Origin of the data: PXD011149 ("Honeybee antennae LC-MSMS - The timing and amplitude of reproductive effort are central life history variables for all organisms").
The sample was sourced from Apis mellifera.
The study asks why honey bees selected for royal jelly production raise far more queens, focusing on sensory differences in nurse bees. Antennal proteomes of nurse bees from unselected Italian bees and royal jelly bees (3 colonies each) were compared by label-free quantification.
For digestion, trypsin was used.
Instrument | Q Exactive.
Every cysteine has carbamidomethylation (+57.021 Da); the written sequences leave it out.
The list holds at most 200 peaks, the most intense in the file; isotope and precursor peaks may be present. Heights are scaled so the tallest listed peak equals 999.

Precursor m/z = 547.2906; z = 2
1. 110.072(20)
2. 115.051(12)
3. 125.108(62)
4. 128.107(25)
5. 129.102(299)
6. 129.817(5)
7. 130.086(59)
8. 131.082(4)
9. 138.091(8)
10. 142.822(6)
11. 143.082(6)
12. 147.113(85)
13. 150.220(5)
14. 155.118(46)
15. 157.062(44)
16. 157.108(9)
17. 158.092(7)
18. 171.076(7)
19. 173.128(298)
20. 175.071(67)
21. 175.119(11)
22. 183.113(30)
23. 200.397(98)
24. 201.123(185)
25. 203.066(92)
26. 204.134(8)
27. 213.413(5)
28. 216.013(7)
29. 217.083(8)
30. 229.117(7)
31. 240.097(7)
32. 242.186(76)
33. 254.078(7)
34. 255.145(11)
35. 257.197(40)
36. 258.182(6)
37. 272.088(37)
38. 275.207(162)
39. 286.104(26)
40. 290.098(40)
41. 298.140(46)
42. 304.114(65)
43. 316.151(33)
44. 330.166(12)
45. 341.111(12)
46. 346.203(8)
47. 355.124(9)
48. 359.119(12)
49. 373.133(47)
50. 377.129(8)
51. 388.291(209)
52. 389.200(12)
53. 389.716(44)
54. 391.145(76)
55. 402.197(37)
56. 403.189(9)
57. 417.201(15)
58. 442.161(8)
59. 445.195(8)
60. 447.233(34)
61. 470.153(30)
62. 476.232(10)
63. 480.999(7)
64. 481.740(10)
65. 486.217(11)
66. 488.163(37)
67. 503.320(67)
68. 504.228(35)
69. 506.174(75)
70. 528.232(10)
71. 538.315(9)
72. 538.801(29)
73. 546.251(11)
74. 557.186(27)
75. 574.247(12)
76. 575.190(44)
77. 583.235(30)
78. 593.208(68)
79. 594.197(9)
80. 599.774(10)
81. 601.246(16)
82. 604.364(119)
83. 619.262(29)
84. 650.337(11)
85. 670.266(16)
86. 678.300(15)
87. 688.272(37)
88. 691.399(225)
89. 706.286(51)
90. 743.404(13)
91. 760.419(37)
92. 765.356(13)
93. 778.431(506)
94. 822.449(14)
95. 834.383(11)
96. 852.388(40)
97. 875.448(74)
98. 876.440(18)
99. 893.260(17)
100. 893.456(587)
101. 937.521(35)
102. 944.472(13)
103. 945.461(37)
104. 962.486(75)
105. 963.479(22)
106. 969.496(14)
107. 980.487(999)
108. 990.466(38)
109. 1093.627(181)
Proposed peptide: LSDSSTDLKK [very strong]
Modified residues: none
Monoisotopic mass: 1092.5663 Da
Explained intensity: 76%
Bond coverage: 9 of 9
Protein match: Citrate synthase (410059, A0A7M7R5Z7)
Residues: 26-35
Peak assignments: 129.102 (y1-H2O+) | 130.086 (y1-NH3+) | 147.113 (y1+) | 157.062 (int SS-H2O) | 173.128 (a2+) | 175.071 (int SS) | 183.113 (b2-H2O+) | 201.123 (b2+) | 203.066 (int SD) | 217.083 (int TD) | 229.117 (int DL) | 242.186 (int LK) | 257.197 (y2-H2O+) | 258.182 (y2-NH3+) | 272.088 (int SDS-H2O) | 275.207 (y2+) | 286.104 (int STD-H2O) | 290.098 (int SDS) | 298.140 (b3-H2O+) | 304.114 (int STD) | 316.151 (b3+) | 330.166 (int TDL) | 346.203 (y6++) | 377.129 (int SDSS) | 388.291 (y3+) | 389.716 (y7++) | 391.145 (int DSST) | 417.201 (int STDL) | 447.233 (y8++) | 481.740 (y9-H2O++) | 503.320 (y4+) | 604.364 (y5+) | 688.272 (b7-H2O+) | 691.399 (y6+) | 706.286 (b7+) | 760.419 (y7-H2O+) | 778.431 (y7+) | 875.448 (y8-H2O+) | 893.456 (y8+) | 962.486 (y9-H2O+) | 980.487 (y9+)